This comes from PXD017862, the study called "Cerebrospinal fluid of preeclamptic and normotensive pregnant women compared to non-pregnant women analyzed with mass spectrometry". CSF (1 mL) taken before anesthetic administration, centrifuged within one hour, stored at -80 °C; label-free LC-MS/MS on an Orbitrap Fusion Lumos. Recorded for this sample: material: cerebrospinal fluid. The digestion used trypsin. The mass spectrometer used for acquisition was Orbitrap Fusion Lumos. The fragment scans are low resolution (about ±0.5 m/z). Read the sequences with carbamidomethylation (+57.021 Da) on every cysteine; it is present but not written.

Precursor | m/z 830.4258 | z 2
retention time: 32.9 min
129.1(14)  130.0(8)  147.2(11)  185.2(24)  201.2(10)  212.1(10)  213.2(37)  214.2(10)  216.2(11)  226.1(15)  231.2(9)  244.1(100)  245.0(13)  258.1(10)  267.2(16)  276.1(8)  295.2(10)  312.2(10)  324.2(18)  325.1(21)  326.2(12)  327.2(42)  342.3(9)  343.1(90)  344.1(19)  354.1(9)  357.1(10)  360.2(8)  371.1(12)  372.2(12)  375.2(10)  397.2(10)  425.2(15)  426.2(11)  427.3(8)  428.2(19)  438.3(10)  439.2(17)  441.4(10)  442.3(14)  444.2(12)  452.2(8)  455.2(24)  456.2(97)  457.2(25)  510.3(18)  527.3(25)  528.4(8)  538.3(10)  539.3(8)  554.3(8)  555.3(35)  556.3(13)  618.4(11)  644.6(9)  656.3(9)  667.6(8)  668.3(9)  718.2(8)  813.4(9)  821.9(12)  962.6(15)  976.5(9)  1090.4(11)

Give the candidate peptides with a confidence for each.
SRQQSSSSRESPVPK
Posterior probability: 0.99

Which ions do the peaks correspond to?
y1-H2O (129.1), y1 (147.2), a2 (216.2), b2-H2O or y2-H2O (226.1), y2 or b2 (244.1), y3-H2O (325.1), y3 (343.1), b3-H2O (354.1), b3 (372.2), y5-NH3 (510.3), y5 (527.3), y5 isotope (528.4), y6 or b6-H2O (656.3)

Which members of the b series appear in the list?
b3.

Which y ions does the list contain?
y1, y3 and y5.